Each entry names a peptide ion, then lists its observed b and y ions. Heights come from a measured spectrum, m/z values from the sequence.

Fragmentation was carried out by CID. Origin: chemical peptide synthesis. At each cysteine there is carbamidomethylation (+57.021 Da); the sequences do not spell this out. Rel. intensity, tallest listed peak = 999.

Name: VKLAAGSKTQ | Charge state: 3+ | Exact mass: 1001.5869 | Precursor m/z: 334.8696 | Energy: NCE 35
147.076 : 80 (y1)
206.650 : 40 (b4²⁺)
228.171 : 879 (b2)
232.129 : 280 (y4²⁺)
242.168 : 679 (b5²⁺)
248.124 : 120 (y2)
260.640 : 839 (y5²⁺)
270.679 : 160 (b6²⁺)
296.158 : 240 (y6²⁺)
314.195 : 280 (b7²⁺)
341.255 : 80 (b3)
376.219 : 240 (y3)
388.219 : 360 (y8²⁺)
412.292 : 400 (b4)
428.766 : 160 (b9²⁺)
452.267 : 999 (y9²⁺)
463.251 : 400 (y4)
483.329 : 400 (b5)
520.273 : 719 (y5)
540.350 : 80 (b6)
591.310 : 80 (y6)

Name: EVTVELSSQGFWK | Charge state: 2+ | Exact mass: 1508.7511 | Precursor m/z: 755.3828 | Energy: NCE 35
229.118 : 50 (b2)
330.166 : 100 (b3)
333.192 : 320 (y2)
376.690 : 10 (y6²⁺)
420.206 : 30 (y7²⁺)
429.234 : 80 (b4)
480.261 : 230 (y3)
537.282 : 719 (y4)
541.269 : 100 (y9²⁺)
558.277 : 160 (b5)
590.803 : 90 (y10²⁺)
641.327 : 539 (y11²⁺)
665.341 : 490 (y5)
671.361 : 320 (b6)
690.862 : 50 (y12²⁺)
839.405 : 999 (y7)
845.425 : 100 (b8)
952.489 : 619 (y8)
973.484 : 310 (b9)
1030.505 : 140 (b10)
1081.531 : 849 (y9)
1177.573 : 260 (b11)
1180.600 : 160 (y10)
1281.647 : 210 (y11)
1363.653 : 180 (b12)

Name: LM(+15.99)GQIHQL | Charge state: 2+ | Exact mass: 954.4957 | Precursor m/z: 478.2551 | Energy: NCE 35
260.160 : 60 (y2)
261.127 : 160 (b2)
318.148 : 20 (b3)
348.679 : 20 (b6²⁺)
397.219 : 240 (y3)
412.708 : 390 (b7²⁺)
421.713 : 270 (y7²⁺)
446.207 : 390 (b4)
510.303 : 150 (y4)
559.291 : 90 (b5)
638.362 : 30 (y5)
695.383 : 999 (y6)
696.350 : 470 (b6)
824.408 : 20 (b7)
842.419 : 70 (y7)

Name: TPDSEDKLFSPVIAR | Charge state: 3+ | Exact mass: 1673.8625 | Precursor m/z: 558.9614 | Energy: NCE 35
175.119 : 50 (y1)
199.108 : 80 (b2)
229.658 : 20 (y4²⁺)
246.156 : 30 (y2)
278.184 : 410 (y5²⁺)
314.135 : 50 (b3)
321.700 : 180 (y6²⁺)
359.240 : 200 (y3)
387.169 : 20 (b7²⁺)
395.235 : 40 (y7²⁺)
401.167 : 30 (b4)
443.711 : 90 (b8²⁺)
451.777 : 20 (y8²⁺)
458.309 : 260 (y4)
515.824 : 100 (y9²⁺)
517.245 : 240 (b9²⁺)
530.209 : 90 (b5)
555.361 : 250 (y5)
573.338 : 140 (y10²⁺)
609.288 : 50 (b11²⁺)
637.859 : 60 (y11²⁺)
642.393 : 619 (y6)
645.236 : 130 (b6)
658.822 : 20 (b12²⁺)
681.375 : 330 (y12²⁺)
715.364 : 20 (b13²⁺)
738.888 : 999 (y13²⁺)
750.883 : 20 (b14²⁺)
773.331 : 160 (b7)
787.415 : 180 (y14²⁺)
789.462 : 350 (y7)
886.415 : 120 (b8)
902.546 : 70 (y8)
1030.641 : 20 (y9)
1033.484 : 130 (b9)
1120.516 : 130 (b10)

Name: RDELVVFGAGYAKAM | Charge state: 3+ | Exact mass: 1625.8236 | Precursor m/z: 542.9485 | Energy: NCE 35
221.095 : 90 (y2)
349.190 : 60 (y3)
356.178 : 50 (y7²⁺)
384.689 : 70 (y8²⁺)
401.178 : 30 (b3)
420.228 : 100 (y4)
430.237 : 100 (b7²⁺)
458.223 : 250 (y9²⁺)
494.267 : 350 (b9²⁺)
507.758 : 50 (y10²⁺)
514.262 : 200 (b4)
522.777 : 170 (b10²⁺)
583.291 : 130 (y5)
604.309 : 130 (b11²⁺)
613.330 : 40 (b5)
613.834 : 10 (y12²⁺)
640.312 : 420 (y6)
703.875 : 420 (b13²⁺)
711.349 : 40 (y7)
712.399 : 120 (b6)
739.394 : 999 (b14²⁺)
768.371 : 70 (y8)
859.467 : 50 (b7)
915.439 : 10 (y9)
916.489 : 40 (b8)
1278.648 : 20 (b12)

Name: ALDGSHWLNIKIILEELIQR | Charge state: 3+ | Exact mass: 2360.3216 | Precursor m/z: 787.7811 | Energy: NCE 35
300.155 : 40 (b3)
303.178 : 90 (y2)
329.698 : 30 (y5²⁺)
384.177 : 30 (b7²⁺)
394.219 : 20 (y6²⁺)
416.262 : 290 (y3)
444.209 : 20 (b5)
450.761 : 30 (y7²⁺)
497.741 : 20 (b9²⁺)
507.303 : 30 (y8²⁺)
529.346 : 400 (y4)
554.283 : 100 (b10²⁺)
581.268 : 110 (b6)
658.388 : 599 (y5)
674.872 : 819 (b12²⁺)
684.435 : 50 (y11²⁺)
731.414 : 529 (b13²⁺)
741.456 : 270 (y12²⁺)
767.347 : 250 (b7)
797.998 : 80 (y13²⁺)
852.478 : 110 (b15²⁺)
880.431 : 470 (b8)
891.038 : 420 (y14²⁺)
900.515 : 999 (y7)
959.567 : 140 (y15²⁺)
973.541 : 509 (b17²⁺)
994.474 : 170 (b9)
1003.083 : 80 (y16²⁺)
1013.599 : 879 (y8)
1030.083 : 150 (b18²⁺)
1031.594 : 160 (y17²⁺)
1089.108 : 400 (y18²⁺)
1094.112 : 160 (b19²⁺)
1107.558 : 769 (b10)
1126.683 : 619 (y9)
1145.650 : 50 (y19²⁺)
1235.653 : 170 (b11)
1254.778 : 70 (y10)
1348.737 : 90 (b12)

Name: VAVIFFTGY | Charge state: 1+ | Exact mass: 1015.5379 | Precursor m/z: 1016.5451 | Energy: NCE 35
340.150 : 20 (y3)
383.265 : 51 (b4)
487.219 : 82 (y4)
530.334 : 449 (b5)
634.287 : 438 (y5)
677.402 : 775 (b6)
747.371 : 316 (y6)
778.450 : 612 (b7)
835.471 : 999 (b8)
846.440 : 163 (y7)
917.477 : 61 (y8)

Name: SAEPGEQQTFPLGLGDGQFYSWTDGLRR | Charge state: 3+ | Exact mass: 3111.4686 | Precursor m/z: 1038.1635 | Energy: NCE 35
743.365 : 263 (y12²⁺)
829.390 : 263 (y14²⁺)
914.442 : 263 (y16²⁺)
928.401 : 105 (b9)
1019.511 : 999 (y18²⁺)
1075.469 : 158 (b10)
1093.045 : 368 (y19²⁺)
1143.569 : 316 (y20²⁺)
1207.598 : 263 (y21²⁺)
1271.627 : 263 (y22²⁺)
1336.149 : 53 (y23²⁺)
1364.659 : 53 (y24²⁺)
1413.186 : 631 (y25²⁺)
1455.711 : 53 (b14)

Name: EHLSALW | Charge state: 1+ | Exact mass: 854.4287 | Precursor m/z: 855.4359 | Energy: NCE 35
267.109 : 20 (b2)
380.193 : 90 (b3)
467.225 : 30 (b4)
538.262 : 180 (b5)
589.334 : 50 (y5)
651.346 : 999 (b6)
726.393 : 20 (y6)

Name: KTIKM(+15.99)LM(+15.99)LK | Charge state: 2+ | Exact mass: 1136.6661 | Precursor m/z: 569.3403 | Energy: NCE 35
230.150 : 33 (b2)
260.197 : 49 (y2)
260.662 : 16 (y4²⁺)
343.234 : 65 (b3)
366.228 : 16 (b6²⁺)
398.227 : 33 (y6²⁺)
407.232 : 16 (y3)
439.746 : 33 (b7²⁺)
454.769 : 65 (y7²⁺)
471.329 : 65 (b4)
496.288 : 311 (b8²⁺)
505.293 : 999 (y8²⁺)
520.316 : 147 (y4)
667.352 : 98 (y5)
731.448 : 65 (b6)
795.447 : 115 (y6)
878.484 : 49 (b7)
908.531 : 147 (y7)
991.568 : 131 (b8)
1009.578 : 197 (y8)